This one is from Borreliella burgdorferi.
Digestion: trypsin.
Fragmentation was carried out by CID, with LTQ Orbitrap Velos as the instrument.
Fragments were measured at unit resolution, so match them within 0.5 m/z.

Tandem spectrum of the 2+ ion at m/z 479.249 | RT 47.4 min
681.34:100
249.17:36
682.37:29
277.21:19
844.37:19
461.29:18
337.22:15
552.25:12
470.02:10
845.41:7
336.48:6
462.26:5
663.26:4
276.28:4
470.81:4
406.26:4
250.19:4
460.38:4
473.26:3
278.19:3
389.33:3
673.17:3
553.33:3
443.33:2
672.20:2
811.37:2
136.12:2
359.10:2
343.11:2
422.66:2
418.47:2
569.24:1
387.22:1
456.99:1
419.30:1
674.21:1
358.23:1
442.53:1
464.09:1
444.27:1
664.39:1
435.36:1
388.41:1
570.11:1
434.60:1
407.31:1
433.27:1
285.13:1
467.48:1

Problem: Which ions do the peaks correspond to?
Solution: y2 +EK = 276.28, y3 +I = 389.33, y4 +Y = 552.25, y5 +E = 681.34, y6 +Y = 844.37, b2 +LY = 277.21, b3 +E = 406.26, y5-H2O = 663.26, a2 = 249.17, prec-H2O++ = 470.02, b3 iso1 = 407.31, y4 iso1 = 553.33, y6 iso1 = 845.41

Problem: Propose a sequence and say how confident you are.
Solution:
- LYEYIEK: confident

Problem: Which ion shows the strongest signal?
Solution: Identity of m/z 681.34: y5 - the last 5 residues (EYIEK), charge 1+.

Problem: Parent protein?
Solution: Neutrophil activating protein A (NapA) (napA, O51633), residues 56 to 62.

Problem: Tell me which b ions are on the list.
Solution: b2 and b3.